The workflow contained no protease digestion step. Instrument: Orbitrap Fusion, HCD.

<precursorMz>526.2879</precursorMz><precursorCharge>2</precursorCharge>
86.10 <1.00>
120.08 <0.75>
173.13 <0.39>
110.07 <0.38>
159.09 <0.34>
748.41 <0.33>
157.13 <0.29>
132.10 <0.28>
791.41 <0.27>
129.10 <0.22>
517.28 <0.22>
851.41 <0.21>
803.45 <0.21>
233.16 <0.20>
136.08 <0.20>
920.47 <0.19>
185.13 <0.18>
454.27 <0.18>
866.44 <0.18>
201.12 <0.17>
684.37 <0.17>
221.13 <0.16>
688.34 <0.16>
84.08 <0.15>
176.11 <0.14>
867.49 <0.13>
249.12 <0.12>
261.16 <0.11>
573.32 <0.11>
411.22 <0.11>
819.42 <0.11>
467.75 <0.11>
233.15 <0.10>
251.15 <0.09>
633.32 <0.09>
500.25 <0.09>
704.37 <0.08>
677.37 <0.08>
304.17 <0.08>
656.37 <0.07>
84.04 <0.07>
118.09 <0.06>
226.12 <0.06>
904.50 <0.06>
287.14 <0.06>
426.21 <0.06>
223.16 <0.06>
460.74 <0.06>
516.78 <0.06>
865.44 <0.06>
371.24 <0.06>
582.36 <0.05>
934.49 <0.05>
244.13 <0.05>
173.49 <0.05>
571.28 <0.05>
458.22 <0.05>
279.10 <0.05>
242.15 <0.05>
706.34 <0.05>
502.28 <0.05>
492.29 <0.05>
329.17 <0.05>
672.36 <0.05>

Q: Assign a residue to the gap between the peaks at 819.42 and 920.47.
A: That is a gap of 101.05, so it matches threonine (T) (residue mass 101.05).

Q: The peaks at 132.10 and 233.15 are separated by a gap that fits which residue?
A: The match is threonine (T): gap 101.05, residue mass 101.05.

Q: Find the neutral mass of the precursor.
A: 1050.561 Da [(m/z − 1.00728) × 2].

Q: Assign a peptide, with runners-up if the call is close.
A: FTVDKDITL [high, 99%]

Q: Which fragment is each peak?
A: 84.08 (immonium K-NH3), 86.10 (immonium L/I), 120.08 (immonium F), 132.10 (y1), 221.13 (a2), 233.15 (y2), 249.12 (b2), 458.22 (internal-VDKD), 460.74 (b8++), 517.28 (prec-H2O++), 706.34 (b6), 803.45 (y7), 819.42 (b7), 904.50 (y8), 920.47 (b8)

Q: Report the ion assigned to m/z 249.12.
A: For m/z 249.12, the assignment is b2: the first 2 residues (FT), charge 1+.

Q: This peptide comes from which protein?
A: Kinesin-1 heavy chain (KIF5B, P33176), residues 390 to 398.

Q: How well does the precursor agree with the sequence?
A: The theoretical m/z is 526.2871, which gives an error of +1.4 ppm.